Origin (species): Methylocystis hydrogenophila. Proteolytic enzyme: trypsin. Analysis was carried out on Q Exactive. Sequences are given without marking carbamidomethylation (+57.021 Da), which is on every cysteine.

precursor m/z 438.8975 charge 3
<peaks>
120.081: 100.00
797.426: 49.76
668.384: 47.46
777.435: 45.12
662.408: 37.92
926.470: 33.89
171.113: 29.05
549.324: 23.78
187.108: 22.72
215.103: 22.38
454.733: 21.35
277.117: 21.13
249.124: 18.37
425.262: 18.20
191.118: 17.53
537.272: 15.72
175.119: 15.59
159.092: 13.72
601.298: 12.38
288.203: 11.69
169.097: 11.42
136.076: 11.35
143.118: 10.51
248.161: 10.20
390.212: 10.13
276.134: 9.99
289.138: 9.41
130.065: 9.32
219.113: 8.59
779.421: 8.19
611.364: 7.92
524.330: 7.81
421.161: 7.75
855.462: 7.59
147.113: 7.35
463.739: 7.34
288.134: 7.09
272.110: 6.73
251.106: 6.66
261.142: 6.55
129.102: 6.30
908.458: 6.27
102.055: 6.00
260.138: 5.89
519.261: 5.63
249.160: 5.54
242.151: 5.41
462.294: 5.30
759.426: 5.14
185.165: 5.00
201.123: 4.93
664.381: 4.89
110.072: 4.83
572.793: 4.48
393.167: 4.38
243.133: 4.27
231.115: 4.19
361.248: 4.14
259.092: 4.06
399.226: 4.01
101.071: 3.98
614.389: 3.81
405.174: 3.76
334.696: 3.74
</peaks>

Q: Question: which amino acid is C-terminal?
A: R, arginine.

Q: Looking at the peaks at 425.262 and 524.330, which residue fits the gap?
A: The observed gap, 99.068, agrees with the residue mass of valine (V), 99.068.

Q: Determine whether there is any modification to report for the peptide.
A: No, none to report.

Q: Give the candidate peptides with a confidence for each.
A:
1. IGAFEEGSVHLR | 0.99

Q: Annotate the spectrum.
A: 102.055 -> Imm-E | 110.072 -> Imm-H | 120.081 -> Imm-F | 143.118 -> a2+ | 169.097 -> SV-H2O internal | 171.113 -> b2+ | 175.119 -> y1+ | 187.108 -> SV internal | 191.118 -> AF-CO internal | 219.113 -> AF internal | 242.151 -> b3+ | 249.124 -> FE-CO internal | 259.092 -> EE internal | 276.134 -> GAF internal | 277.117 -> FE internal | 288.203 -> y2+ | 334.696 -> y6++ | 390.212 -> y7-H2O++ | 405.174 -> GAFE internal | 425.262 -> y3+ | 454.733 -> y8-H2O++ | 463.739 -> y8++ | 524.330 -> y4+ | 537.272 -> y9++ | 572.793 -> y10++ | 601.298 -> y11++ | 611.364 -> y5+ | 668.384 -> y6+ | 779.421 -> y7-H2O+ | 797.426 -> y7+ | 908.458 -> y8-H2O+ | 926.470 -> y8+